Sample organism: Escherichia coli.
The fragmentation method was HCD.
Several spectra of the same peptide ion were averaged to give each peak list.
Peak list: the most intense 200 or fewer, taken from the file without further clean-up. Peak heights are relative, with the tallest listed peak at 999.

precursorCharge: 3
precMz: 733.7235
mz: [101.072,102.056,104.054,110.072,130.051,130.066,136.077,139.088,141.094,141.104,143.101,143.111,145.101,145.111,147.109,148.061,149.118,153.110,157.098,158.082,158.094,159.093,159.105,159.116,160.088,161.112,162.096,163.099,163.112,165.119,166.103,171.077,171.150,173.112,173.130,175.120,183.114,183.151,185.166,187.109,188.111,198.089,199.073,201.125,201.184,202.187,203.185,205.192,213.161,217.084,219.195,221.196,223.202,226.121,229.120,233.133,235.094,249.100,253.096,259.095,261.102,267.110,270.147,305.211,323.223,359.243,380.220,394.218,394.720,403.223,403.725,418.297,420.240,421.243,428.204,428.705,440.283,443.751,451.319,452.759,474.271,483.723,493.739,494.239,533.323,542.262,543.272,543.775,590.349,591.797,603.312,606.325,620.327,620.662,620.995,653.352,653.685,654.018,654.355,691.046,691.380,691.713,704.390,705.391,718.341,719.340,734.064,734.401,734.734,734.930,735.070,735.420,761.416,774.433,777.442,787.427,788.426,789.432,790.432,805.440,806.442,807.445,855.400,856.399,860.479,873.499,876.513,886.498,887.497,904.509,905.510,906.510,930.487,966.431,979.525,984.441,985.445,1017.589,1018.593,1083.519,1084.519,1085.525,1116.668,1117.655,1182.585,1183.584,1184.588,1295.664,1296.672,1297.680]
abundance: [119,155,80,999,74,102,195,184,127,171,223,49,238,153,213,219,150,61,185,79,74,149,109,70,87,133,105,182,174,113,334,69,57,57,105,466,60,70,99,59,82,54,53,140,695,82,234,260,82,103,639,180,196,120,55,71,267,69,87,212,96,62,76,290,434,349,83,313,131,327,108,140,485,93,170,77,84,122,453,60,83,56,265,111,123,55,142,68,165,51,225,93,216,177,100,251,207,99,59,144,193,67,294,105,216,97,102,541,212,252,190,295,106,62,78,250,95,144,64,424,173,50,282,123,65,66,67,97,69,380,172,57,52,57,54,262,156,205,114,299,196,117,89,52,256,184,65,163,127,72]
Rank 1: (itraq8)-DLGNTVIVVEHDEDAIR 99%
Calculated monoisotopic mass: 2198.1486 Da
Share of listed intensity explained: 38%
Backbone bonds with an ion: 15 of 16
Protein's organism: Escherichia coli
Ion assignments: imm(H) at 110.072 | b(1) at 420.240 | y(1) at 175.120 | b(5) at 805.440 | b(6) at 904.509 | y(3) at 359.243 | y(9) at 1083.519 | b(4) at 704.390 | intact tag at 305.211 | y(7) at 855.400 | y(8) at 984.441 | y(10) at 1182.585 | b(5)-H2O at 787.427 | y(5) at 603.312 | y(6) at 718.341 | b(7) at 1017.589 | y(9) M+1 at 1084.519 | y(10) M+1 at 1183.584 | b(5) M+1 at 806.442 | b(6) M+1 at 905.510 | y(7)^2+ at 428.204 | b(3) at 590.349 | y(11) at 1295.664 | y(8) M+1 at 985.445 | imm(E) at 102.056 | y(11) M+1 at 1296.672 | b(2) at 533.323 | y(7) M+1 at 856.399 | y(9) M+2 at 1085.525 | b(7) M+1 at 1018.593 | b(4) M+1 at 705.391 | b(6)-H2O at 886.498 | y(6) M+1 at 719.340 | b(5)-H2O M+1 at 788.426 | b(1) M+1 at 421.243 | b(8) at 1116.668 | y(4) at 474.271 | a(5) at 777.442 | y(7)^2+ M+1 at 428.705 | y(1)-NH3 at 158.094 | y(11) M+2 at 1297.680 | b(6)-H2O M+1 at 887.497 | a(6) at 876.513 | y(10) M+2 at 1184.588 | b(6) M+2 at 906.510 | y(8)-H2O at 966.431 | y(8)-H2O^2+ at 483.723 | y(9)^2+ at 542.262 | b(8) M+1 at 1117.655 | y(10)^2+ at 591.797 | b(5) M+2 at 807.445